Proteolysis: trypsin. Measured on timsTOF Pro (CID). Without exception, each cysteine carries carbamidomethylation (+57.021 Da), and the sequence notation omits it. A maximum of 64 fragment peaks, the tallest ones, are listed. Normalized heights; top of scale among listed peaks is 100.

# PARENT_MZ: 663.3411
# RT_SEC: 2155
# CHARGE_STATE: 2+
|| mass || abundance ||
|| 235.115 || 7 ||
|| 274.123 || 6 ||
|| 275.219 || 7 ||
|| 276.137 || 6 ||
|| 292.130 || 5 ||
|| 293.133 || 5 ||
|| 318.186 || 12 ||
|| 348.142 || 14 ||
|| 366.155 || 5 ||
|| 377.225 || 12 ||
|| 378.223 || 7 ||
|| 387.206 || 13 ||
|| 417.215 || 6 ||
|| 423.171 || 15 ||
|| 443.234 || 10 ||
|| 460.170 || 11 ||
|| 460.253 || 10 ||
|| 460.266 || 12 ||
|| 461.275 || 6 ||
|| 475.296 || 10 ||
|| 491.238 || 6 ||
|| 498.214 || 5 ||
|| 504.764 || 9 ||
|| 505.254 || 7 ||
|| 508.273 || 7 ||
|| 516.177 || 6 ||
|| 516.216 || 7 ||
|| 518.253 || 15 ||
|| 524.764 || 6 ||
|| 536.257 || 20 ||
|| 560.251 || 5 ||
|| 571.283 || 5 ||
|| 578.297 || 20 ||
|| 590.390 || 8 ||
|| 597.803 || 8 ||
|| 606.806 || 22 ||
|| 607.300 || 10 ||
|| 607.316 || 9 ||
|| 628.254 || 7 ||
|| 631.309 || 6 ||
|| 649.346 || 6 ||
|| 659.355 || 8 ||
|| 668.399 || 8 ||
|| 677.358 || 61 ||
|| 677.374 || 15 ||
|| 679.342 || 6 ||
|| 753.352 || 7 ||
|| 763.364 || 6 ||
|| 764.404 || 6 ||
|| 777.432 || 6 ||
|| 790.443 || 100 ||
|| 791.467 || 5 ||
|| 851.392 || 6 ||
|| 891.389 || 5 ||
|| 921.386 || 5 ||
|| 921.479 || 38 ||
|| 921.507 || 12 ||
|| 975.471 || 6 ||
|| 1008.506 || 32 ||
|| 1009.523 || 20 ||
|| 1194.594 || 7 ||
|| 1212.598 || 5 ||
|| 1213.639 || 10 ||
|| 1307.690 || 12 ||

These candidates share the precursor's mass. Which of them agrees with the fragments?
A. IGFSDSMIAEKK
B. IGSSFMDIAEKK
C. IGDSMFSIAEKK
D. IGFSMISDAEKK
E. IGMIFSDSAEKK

Answer: D
Matches among the b and y ions: 9 for A, 5 for B, 5 for C, 13 for D and 7 for E.

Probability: 99%
Matched peaks: y4 (475.296), y6 (677.358), y7 (790.443), y8 (921.479), y9 (1008.506), y9(2+) (504.764), y10(2+) (578.297), y11 (1212.598), y11(2+) (606.806), b3 (318.186), b5 (536.257), b6 (649.346), b8 (851.392), y6-H2O (659.355), y11-H2O (1194.594), y11-H2O(2+) (597.803), b4-H2O (387.206), b5-H2O (518.253), internal GFS-H2O (274.123), internal GFS (292.130), internal FSM-H2O (348.142), internal FSM (366.155)